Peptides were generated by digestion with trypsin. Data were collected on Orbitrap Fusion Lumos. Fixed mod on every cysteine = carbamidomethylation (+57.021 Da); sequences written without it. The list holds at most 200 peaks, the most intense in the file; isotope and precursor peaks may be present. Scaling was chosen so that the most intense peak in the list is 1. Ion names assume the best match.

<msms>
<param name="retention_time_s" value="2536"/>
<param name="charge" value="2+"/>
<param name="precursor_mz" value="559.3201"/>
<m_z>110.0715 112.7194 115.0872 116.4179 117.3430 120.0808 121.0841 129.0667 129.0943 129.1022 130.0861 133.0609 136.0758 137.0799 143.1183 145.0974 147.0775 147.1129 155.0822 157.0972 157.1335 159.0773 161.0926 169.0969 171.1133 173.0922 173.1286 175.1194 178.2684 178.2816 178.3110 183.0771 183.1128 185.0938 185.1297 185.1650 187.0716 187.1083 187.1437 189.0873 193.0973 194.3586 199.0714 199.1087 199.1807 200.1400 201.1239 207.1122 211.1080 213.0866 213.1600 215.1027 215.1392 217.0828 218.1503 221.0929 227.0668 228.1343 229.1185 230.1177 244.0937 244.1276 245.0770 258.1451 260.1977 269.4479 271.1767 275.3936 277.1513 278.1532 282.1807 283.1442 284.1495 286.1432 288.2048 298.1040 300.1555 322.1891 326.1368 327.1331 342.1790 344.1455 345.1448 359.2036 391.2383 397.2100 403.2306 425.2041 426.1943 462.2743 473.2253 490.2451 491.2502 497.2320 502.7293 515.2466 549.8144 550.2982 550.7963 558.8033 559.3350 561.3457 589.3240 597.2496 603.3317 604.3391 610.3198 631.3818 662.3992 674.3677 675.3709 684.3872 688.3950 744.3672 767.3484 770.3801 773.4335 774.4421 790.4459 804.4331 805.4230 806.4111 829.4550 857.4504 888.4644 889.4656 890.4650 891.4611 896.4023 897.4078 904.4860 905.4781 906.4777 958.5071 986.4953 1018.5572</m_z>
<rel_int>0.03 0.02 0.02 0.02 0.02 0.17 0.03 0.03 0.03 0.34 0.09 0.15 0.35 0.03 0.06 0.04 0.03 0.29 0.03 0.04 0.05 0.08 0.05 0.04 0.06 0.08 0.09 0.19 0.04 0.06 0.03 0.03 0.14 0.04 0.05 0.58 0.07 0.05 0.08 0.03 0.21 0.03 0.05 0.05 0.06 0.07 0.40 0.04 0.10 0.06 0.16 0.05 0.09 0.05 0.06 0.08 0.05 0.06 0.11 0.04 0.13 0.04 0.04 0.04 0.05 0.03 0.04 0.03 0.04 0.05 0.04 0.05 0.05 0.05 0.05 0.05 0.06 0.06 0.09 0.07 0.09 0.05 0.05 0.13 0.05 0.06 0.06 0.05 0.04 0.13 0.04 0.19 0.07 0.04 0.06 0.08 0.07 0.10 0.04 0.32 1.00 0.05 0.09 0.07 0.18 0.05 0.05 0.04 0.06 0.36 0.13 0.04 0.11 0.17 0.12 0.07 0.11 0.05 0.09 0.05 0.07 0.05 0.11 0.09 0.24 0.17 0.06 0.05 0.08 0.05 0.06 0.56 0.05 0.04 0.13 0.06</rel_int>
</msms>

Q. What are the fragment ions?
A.
185.17	a2
905.48	y8
129.10	y1-H2O
147.11	y1
213.16	b2
462.27	y4
790.45	y7
130.09	y1-NH3
1018.56	y9
278.15	y2
906.48	y8 isotope
391.24	y3
561.35	y5

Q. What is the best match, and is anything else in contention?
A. VIDQTVALMK
Conf.: 99%

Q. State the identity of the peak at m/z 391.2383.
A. The identity of the m/z 391.2383 peak is y3: the last 3 residues (LMK), charge 1+.

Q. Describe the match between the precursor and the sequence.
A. Computed m/z 559.3179, giving +3.9 ppm error.

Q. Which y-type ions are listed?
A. y1, y2, y3, y4, y5, y7, y8 and y9.

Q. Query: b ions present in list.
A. b2.